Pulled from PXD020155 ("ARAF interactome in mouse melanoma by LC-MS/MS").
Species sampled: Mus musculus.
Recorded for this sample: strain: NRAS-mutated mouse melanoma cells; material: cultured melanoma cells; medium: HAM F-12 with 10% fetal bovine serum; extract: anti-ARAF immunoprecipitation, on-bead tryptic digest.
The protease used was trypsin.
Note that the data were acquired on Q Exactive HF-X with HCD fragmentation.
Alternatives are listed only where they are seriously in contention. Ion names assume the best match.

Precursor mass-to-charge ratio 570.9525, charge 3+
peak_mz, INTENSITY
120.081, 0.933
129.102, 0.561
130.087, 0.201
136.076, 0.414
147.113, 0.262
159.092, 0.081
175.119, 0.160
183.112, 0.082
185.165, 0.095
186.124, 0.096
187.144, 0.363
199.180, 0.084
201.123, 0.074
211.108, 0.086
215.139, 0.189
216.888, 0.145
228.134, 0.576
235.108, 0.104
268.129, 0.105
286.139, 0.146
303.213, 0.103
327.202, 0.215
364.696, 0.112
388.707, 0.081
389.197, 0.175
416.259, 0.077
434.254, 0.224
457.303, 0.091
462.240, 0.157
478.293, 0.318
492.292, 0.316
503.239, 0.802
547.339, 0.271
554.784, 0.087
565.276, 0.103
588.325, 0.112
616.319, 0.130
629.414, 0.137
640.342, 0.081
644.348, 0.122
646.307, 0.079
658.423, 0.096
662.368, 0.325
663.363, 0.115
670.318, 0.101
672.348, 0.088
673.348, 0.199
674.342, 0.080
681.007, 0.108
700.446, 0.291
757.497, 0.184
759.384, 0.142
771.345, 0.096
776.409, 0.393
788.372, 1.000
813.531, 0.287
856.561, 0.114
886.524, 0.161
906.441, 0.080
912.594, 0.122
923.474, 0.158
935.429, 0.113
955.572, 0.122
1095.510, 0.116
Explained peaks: 147.113 [y1] | 303.213 [y2] | 434.254 [y3] | 547.339 [y4] | 662.368 [y5] | 776.409 [y6] | 388.707 [y6++] | 923.474 [y7] | 462.240 [y7++] | 389.197 [b3] | 503.239 [b4] | 616.319 [b5] | 673.348 [b6] | 788.372 [b7] | 935.429 [b8] | 129.102 [y1-H2O] | 130.087 [y1-NH3] | 644.348 [y5-H2O] | 759.384 [y6-NH3] | 906.441 [y7-NH3] | 771.345 [b7-NH3] | 588.325 [a5] | 565.276 [p-NH3+++] | 228.134 [internal NL] | 286.139 [internal LGD] | 120.081 [F immonium]
Interpretation: RTMNLGDFNDIMRK
Confidence in the match: very high, 99%
Mass error: +0.9 ppm; Share of listed intensity explained: 57%; Bond coverage: 11 of 13; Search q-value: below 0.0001; Observed mass: 1709.836 Da; Residues the ladder does not order: R1-M3